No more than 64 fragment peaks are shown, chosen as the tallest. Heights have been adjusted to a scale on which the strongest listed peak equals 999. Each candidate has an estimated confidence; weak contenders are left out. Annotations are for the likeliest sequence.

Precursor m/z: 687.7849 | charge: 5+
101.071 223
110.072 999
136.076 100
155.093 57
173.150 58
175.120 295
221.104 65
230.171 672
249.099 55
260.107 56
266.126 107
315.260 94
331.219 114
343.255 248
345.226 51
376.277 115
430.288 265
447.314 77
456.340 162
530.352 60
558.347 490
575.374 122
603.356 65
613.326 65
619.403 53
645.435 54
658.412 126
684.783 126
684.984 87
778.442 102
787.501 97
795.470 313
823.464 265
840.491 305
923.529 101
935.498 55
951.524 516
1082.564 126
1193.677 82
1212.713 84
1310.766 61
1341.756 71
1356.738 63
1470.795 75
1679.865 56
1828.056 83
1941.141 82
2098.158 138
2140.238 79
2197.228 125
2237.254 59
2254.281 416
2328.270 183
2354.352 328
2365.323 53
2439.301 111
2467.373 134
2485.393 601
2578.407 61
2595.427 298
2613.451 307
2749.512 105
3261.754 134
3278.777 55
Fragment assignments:
imm. Q 101.071
imm. H 110.072
y1 175.120
cleaved tag 230.171
internal QM 260.107
internal QH 266.126
b1 331.219
y3 345.226
b2 430.288
a3 530.352
b3 558.347
y5 613.326
a5 795.470
b5 823.464
a6 923.529
b6 951.524
b7 1082.564
y8 1212.713
y9 1341.756
y10 1470.795
y11 1828.056
y12 1941.141
y14 2140.238
y15-NH3 2237.254
y15 2254.281
y17-NH3 2467.373
y18-NH3 2595.427
y19 2749.512
Matches:
* (tmt)-TVQQHQMVNQALK(tmt)EEIK(tmt)EMHGLR | 99%
Modifications: a TMT 6/10/11-plex tag on the N-terminus, a TMT 6/10/11-plex tag on K13 and a TMT 6/10/11-plex tag on K17; Chemical formula: C140[13C]12H255N40[15N]3O42S2; Mass error: -0.4 ppm; Bond coverage: 17 of 22; Protein: BolA-like protein 3 (BOLA3, Q53S33); Residues: 77-99; Precursor neutral mass: 3433.888 Da; Stretches of unproven order: Q10-A11, I16-E18, M19-H20, G21-L22

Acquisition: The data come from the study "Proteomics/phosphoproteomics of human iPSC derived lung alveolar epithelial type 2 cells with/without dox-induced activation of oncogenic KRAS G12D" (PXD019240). The sample material stems from Homo sapiens. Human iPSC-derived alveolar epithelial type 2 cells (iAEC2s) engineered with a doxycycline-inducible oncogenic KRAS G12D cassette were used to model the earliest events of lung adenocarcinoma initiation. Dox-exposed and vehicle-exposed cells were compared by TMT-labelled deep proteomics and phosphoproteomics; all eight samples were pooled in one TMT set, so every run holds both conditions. Conditions of this sample: strain: iPSC line with NKX2-1 GFP and SFTPC tdTomato reporters; material: iPSC-derived alveolar epithelial type 2 cells; genotype: doxycycline-inducible KRAS G12D in AAVS1; extract: whole proteome; tmt mix: doxycycline vs vehicle. The sample was digested using trypsin. MS/MS acquired on Q Exactive HF-X. Fragments with a clear isotope pattern were recalculated as singly charged ions.